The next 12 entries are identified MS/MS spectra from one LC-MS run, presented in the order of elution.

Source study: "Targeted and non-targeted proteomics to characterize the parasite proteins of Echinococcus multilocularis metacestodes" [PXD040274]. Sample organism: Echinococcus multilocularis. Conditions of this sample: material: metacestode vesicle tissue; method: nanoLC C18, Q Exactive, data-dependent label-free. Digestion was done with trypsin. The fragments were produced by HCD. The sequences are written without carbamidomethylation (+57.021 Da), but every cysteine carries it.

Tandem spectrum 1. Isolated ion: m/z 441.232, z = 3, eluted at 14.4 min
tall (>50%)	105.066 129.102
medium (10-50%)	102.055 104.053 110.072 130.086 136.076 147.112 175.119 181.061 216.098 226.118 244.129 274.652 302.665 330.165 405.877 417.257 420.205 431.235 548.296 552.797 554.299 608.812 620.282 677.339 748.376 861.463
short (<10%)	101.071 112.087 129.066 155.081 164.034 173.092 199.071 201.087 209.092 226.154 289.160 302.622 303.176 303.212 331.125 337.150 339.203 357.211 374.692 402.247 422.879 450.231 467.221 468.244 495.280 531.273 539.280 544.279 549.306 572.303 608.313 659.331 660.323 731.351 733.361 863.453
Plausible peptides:
* SQDKLAEMNRK selected as M+2, confident
Residues the ladder does not order: S1-Q2
What each peak is: 101.071 immonium Q; 102.055 immonium E; 104.053 immonium M; 112.087 immonium R-NH3; 129.102 y1-H2O; 130.086 y1-NH3; 147.112 y1; 173.092 AE-CO internal; 199.071 b2-NH3; 201.087 AE internal; 216.098 b2; 244.129 DK internal; 274.652 y4²⁺; 303.212 y2; 330.165 y5-H2O²⁺; 331.125 b3; 357.211 DKL internal; 374.692 y6²⁺; 417.257 y3; 431.235 y7²⁺; 495.280 y8²⁺; 531.273 y4-NH3; 544.279 y9-NH3²⁺; 548.296 y4; 552.797 y9²⁺; 554.299 b5-H2O; 572.303 b5; 608.313 y10-NH3²⁺; 608.812 y10-NH3²⁺ isotope; 659.331 y5-H2O; 677.339 y5; 731.351 y6-NH3; 748.376 y6; 861.463 y7

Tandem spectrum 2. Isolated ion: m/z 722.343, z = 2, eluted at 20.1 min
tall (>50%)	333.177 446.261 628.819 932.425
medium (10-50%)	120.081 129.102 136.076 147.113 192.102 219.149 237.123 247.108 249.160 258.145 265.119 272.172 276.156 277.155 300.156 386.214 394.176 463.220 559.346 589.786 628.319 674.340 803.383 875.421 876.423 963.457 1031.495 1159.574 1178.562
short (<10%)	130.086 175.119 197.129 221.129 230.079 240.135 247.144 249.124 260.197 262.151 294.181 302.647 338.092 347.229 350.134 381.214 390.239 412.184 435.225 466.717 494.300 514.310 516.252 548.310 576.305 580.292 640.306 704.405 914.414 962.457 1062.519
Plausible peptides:
* YTFVEECKNPR selected as M+1, confident
Residues the ladder does not order: Y1-T2
What each peak is: 120.081 immonium F; 136.076 immonium Y; 175.119 y1; 237.123 a2; 247.108 b2-H2O; 265.119 b2; 272.172 y2; 386.214 y3; 394.176 b3-H2O; 412.184 b3; 466.717 y7²⁺; 514.310 y4; 516.252 y8²⁺; 589.786 y9²⁺; 674.340 y5; 803.383 y6; 914.414 y7-H2O; 932.425 y7; 1031.495 y8; 1178.562 y9

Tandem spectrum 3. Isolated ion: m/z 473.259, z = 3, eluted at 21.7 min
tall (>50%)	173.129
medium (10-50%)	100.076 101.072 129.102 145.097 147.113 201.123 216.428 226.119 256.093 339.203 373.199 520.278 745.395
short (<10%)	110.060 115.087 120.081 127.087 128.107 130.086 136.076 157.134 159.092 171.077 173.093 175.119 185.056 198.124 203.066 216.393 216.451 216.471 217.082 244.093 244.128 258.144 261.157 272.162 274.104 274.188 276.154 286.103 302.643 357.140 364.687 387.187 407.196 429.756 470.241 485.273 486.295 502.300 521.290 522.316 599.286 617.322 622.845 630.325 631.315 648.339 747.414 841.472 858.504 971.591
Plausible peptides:
* ATDSAIIKDQLNK selected as M+1, probable
Residues the ladder does not order: A1-T2, D3-A5, I7-K8, Q10-L11
What each peak is: 101.072 immonium Q; 129.102 y1-H2O; 130.086 y1-NH3; 145.097 a2; 147.113 y1; 173.093 b2; 244.128 y2-NH3; 261.157 y2; 357.140 b4-H2O; 429.756 y7²⁺; 485.273 y4-NH3; 486.295 y8²⁺; 502.300 y4; 617.322 y5; 622.845 y11²⁺; 841.472 y7-NH3; 858.504 y7; 971.591 y8

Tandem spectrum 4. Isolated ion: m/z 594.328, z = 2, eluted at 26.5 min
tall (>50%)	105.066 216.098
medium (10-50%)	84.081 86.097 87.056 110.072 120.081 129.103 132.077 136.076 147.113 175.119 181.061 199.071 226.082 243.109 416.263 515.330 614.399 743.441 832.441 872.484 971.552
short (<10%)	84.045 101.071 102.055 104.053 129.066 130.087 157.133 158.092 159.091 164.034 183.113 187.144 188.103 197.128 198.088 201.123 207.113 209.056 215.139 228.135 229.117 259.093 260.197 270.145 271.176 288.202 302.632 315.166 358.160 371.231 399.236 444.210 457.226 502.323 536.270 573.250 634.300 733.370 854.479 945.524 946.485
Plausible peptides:
* SQVEEVVQLR selected as M+1, confident
Residues the ladder does not order: S1-Q2
What each peak is: 84.045 immonium E-H2O; 86.097 immonium L/I; 101.071 immonium Q; 102.055 immonium E; 158.092 y1-NH3; 175.119 y1; 188.103 a2; 198.088 b2-H2O; 199.071 b2-NH3; 201.123 VE-CO internal; 216.098 b2; 228.135 QV internal; 229.117 VE internal; 259.093 EE internal; 271.176 y2-NH3; 288.202 y2; 315.166 b3; 358.160 VEE internal; 399.236 y3-NH3; 416.263 y3; 444.210 b4; 457.226 VEEV internal; 515.330 y4; 573.250 b5; 614.399 y5; 743.441 y6; 854.479 y7-H2O; 872.484 y7; 971.552 y8

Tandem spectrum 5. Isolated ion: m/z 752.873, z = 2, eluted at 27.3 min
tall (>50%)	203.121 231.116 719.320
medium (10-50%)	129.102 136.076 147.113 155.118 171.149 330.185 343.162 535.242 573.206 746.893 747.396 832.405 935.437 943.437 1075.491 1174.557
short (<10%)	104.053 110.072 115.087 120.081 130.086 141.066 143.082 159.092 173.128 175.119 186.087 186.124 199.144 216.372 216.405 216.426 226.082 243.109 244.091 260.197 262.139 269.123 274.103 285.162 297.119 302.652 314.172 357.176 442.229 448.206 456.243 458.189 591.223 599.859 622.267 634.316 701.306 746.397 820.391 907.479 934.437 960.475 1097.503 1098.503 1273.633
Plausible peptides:
* VMVVDQLPSSGEDK selected as M+1, confident
Residues the ladder does not order: V1-M2, G11-E12
What each peak is: 104.053 immonium M; 129.102 y1-H2O; 130.086 y1-NH3; 147.113 y1; 171.149 VV-CO internal; 199.144 VV internal; 203.121 a2; 231.116 b2; 244.091 DQ internal; 262.139 y2; 274.103 SGE internal; 314.172 VVD internal; 330.185 b3; 343.162 VDQ internal; 357.176 DQL internal; 442.229 VVDQ internal; 448.206 y4; 456.243 VDQL internal; 458.189 PSSGE internal; 535.242 y5; 622.267 y6; 701.306 y7-H2O; 719.320 y7; 832.405 y8; 943.437 y9-NH3; 960.475 y9; 1075.491 y10; 1174.557 y11; 1273.633 y12

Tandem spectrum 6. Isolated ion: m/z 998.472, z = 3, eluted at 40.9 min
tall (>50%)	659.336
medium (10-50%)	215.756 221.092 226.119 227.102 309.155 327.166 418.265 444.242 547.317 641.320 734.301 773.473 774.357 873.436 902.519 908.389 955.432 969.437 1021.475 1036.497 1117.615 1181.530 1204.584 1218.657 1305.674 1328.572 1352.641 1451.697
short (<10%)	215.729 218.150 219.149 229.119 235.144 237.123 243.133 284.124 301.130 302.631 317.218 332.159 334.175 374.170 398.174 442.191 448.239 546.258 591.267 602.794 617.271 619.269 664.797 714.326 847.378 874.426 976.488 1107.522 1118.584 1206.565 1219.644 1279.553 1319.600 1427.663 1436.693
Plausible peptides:
* MTASIHQDAPEFVEMSTSQEILETGIK selected as M+1, probable
Residues the ladder does not order: M1-H6, Q7-A9, P10-E11, E14-M15, S18-Q19, G25-K27
What each peak is: 284.124 DAP internal; 317.218 y3; 374.170 PEF internal; 418.265 y4; 547.317 y5; 591.267 b11²⁺; 641.320 b6; 664.797 b12²⁺; 714.326 b13²⁺; 773.473 y7; 902.519 y8; 955.432 b9; 1117.615 y10; 1181.530 b11; 1218.657 y11; 1279.553 b23-NH3²⁺; 1305.674 y12; 1328.572 b12; 1427.663 b13

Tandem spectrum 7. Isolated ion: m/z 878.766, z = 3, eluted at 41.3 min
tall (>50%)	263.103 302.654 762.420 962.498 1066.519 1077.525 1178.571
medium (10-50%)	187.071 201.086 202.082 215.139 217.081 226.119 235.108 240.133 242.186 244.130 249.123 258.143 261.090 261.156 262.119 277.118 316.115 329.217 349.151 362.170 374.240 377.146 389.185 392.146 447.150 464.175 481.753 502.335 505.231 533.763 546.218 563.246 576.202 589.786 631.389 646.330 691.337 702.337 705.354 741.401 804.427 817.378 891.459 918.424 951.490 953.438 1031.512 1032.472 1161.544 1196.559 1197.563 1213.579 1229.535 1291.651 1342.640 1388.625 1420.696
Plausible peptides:
* IKSNFDVFDFELTDAEMEKLNK selected as M+1, confident
Residues the ladder does not order: I1-K2, N4-D6, M17-E18, N21-K22
What each peak is: 187.071 DA internal; 201.086 AE internal; 202.082 SN internal; 215.139 LT internal; 217.081 TD internal; 235.108 FD-CO internal; 240.133 EK-H2O internal; 242.186 b2; 244.130 y2-NH3; 249.123 FE-CO internal; 258.143 EK internal; 261.090 EM internal; 261.156 y2; 262.119 NF internal; 263.103 FD internal; 277.118 FE internal; 316.115 DAE internal; 329.217 b3; 349.151 SNF internal; 362.170 FDV internal; 374.240 y3; 377.146 NFD internal; 389.185 MEK internal; 392.146 DFE internal; 464.175 SNFD internal; 481.753 y8²⁺; 502.335 y4; 505.231 DFEL internal; 533.763 b9²⁺; 589.786 y10²⁺; 646.330 y11²⁺; 702.337 y12-NH3²⁺; 705.354 b6; 762.420 y6; 804.427 b7; 891.459 y7; 951.490 b8; 962.498 y8; 1066.519 b9; 1077.525 y9; 1161.544 y10-NH3; 1178.571 y10; 1196.559 y20²⁺; 1213.579 b10; 1291.651 y11; 1342.640 b11; 1420.696 y12

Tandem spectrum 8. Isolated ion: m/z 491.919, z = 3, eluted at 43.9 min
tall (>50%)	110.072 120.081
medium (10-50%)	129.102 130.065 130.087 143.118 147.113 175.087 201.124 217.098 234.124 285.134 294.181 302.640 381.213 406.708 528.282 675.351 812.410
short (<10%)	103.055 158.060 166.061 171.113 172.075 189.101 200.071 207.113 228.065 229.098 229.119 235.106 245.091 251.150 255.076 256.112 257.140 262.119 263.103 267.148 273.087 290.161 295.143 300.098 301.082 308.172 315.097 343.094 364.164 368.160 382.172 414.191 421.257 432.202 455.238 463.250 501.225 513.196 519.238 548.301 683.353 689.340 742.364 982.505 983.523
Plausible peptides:
* NFDLGIHFFSFK selected as M+2, confident
Residues the ladder does not order: N1-F2
What each peak is: 110.072 immonium H; 120.081 immonium F; 129.102 y1-H2O; 130.087 y1-NH3; 143.118 LG-CO internal; 147.113 y1; 171.113 LG internal; 201.124 DL-CO internal; 207.113 FS-CO internal; 217.098 FS-H2O internal; 229.119 DL internal; 234.124 a2; 235.106 FS internal; 245.091 b2-NH3; 251.150 IH internal; 257.140 HF-CO internal; 262.119 b2; 263.103 FD internal; 267.148 FF-CO internal; 285.134 HF internal; 294.181 y2; 295.143 FF internal; 308.172 GIH internal; 381.213 y3; 406.708 y6²⁺; 421.257 LGIH internal; 432.202 HFF internal; 455.238 GIHF internal; 463.250 y7²⁺; 519.238 HFFS internal; 528.282 y4; 548.301 y9²⁺; 675.351 y5; 812.410 y6; 982.505 y8

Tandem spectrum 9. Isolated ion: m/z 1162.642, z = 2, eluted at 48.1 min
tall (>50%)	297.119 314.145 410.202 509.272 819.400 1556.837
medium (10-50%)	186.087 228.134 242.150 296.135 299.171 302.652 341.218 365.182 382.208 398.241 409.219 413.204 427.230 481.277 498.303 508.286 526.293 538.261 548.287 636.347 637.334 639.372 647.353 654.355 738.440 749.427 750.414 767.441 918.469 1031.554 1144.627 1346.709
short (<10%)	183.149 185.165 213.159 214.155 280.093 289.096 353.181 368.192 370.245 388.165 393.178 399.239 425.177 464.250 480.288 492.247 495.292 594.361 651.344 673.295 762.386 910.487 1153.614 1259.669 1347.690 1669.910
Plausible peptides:
* QGQLVQLPISDILVGDVCQIK selected as M+1, confident
Residues the ladder does not order: Q1-G2, P8-I9, C18-K21
What each peak is: 185.165 LV-CO internal; 186.087 b2; 213.159 LV internal; 214.155 QL-CO internal; 228.134 VQ internal; 242.150 QL internal; 289.096 CQ internal; 296.135 b3-H2O; 297.119 b3-NH3; 299.171 GQL internal; 314.145 b3; 341.218 QLV internal; 370.245 y3-H2O; 388.165 VCQ internal; 398.241 GQLV internal; 409.219 b4-H2O; 410.202 b4-NH3; 413.204 PISD internal; 427.230 b4; 498.303 a5; 508.286 b5-H2O; 509.272 b5-NH3; 526.293 b5; 548.287 y4; 636.347 b6-H2O; 637.334 b6-NH3; 639.372 PISDIL internal; 647.353 y5; 654.355 b6; 749.427 b7-H2O; 750.414 b7-NH3; 762.386 y6; 767.441 b7; 819.400 y7; 918.469 y8; 1031.554 y9; 1144.627 y10; 1153.614 p-NH3²⁺; 1259.669 y11; 1346.709 y12; 1556.837 y14; 1669.910 y15

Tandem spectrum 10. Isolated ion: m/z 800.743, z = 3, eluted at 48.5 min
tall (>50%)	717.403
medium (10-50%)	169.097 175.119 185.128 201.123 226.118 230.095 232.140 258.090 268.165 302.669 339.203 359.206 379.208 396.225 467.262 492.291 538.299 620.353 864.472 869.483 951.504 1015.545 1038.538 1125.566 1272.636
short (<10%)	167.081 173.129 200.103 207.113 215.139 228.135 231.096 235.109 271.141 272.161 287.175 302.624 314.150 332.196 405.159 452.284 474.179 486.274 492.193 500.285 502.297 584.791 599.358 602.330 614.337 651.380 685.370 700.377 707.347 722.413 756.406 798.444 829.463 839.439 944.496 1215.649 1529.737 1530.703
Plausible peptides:
* IAFPAVQAAPCFSSSFPQIFGR selected as M+2, confident
Residues the ladder does not order: I1-A2, P4-A5, Q7-A8, P10-C11
What each peak is: 169.097 PA internal; 175.119 y1; 185.128 b2; 200.103 QA internal; 207.113 FS-CO internal; 226.118 PQ internal; 228.135 VQ internal; 230.095 PC-CO internal; 232.140 y2; 235.109 FS internal; 258.090 PC internal; 268.165 PAV internal; 271.141 QAA internal; 332.196 b3; 339.203 PQI internal; 359.206 y6²⁺; 379.208 y3; 396.225 PAVQ internal; 405.159 PCF internal; 467.262 PAVQA internal; 486.274 FPQI internal; 492.193 PCFS internal; 492.291 y4; 500.285 b5; 538.299 PAVQAA internal; 599.358 b6; 620.353 y5; 700.377 y6-NH3; 717.403 y6; 798.444 b8; 864.472 y7; 869.483 b9; 951.504 y8; 1038.538 y9; 1125.566 y10; 1272.636 y11

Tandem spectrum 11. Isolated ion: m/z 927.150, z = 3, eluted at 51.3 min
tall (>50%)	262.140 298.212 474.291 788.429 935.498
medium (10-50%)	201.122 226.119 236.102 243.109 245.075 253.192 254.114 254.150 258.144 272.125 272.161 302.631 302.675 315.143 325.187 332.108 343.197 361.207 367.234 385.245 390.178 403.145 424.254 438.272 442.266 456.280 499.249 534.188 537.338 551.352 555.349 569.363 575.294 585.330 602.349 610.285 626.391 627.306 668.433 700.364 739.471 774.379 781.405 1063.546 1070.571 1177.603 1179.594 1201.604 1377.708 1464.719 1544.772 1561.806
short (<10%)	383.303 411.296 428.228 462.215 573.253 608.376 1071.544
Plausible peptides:
* LALLSAVASDEM(ox)PSSLNQFWQLVDK selected as M+1, probable
Residues the ladder does not order: L1-L3, S5-A6, S9-E11, P13-S14, S15-L16, D24-K25
What each peak is: 201.122 LS internal; 243.109 NQ internal; 245.075 DE internal; 254.114 PSS-H2O internal; 254.150 LSA-H2O internal; 258.144 SAV internal; 262.140 y2; 272.125 PSS internal; 272.161 LSA internal; 298.212 b3; 315.143 WQ internal; 332.108 SDE internal; 343.197 y3-H2O; 361.207 y3; 383.303 a4; 385.245 ALLS internal; 390.178 NQF internal; 403.145 ASDE internal; 411.296 b4; 428.228 WQL internal; 456.280 y4-H2O; 462.215 QFW internal; 474.291 y4; 499.249 PSSLN internal; 551.352 b6-H2O; 569.363 b6; 575.294 FWQL internal; 602.349 y5; 627.306 PSSLNQ internal; 668.433 b7; 739.471 b8; 781.405 y13²⁺; 788.429 y6; 935.498 y7; 1063.546 y8; 1070.571 b11; 1177.603 y9; 1377.708 y11; 1544.772 y13-NH3; 1561.806 y13

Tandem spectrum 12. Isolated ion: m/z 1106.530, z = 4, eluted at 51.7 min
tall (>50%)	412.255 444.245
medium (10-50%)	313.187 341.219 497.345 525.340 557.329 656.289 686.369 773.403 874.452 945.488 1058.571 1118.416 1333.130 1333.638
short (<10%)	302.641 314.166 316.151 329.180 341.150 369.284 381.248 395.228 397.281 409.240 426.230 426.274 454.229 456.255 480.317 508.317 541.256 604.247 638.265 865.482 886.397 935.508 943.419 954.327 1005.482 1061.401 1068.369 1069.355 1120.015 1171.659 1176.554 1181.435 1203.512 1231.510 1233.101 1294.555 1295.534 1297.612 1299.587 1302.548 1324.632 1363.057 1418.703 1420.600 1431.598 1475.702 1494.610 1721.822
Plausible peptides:
* VQIALPADGLSDMCN(deam)GIAELINDYCRDEDLIATSELPEAK selected as M+2, probable
Residues the ladder does not order: V1-I3, P6-G9, L10-C14, N15-I17, N22-D23, Y24-D29, P37-K40
What each peak is: 313.187 QIA internal; 316.151 LSD internal; 329.180 y3-H2O; 341.219 b3; 395.228 b4-NH3; 412.255 b4; 426.230 y4-H2O; 426.274 QIAL internal; 444.245 y4; 454.229 PADGL internal; 497.345 a5; 508.317 b5-NH3; 525.340 b5; 557.329 y5; 686.369 y6; 773.403 y7; 865.482 b9; 874.452 y8; 945.488 y9; 1005.482 y17²⁺; 1058.571 y10; 1120.015 y19²⁺; 1171.659 y11; 1176.554 y20²⁺; 1233.101 y21²⁺; 1297.612 y22²⁺; 1299.587 y35³⁺; 1324.632 y23-NH3²⁺; 1333.130 y23²⁺; 1333.638 y23²⁺ isotope; 1475.702 y26²⁺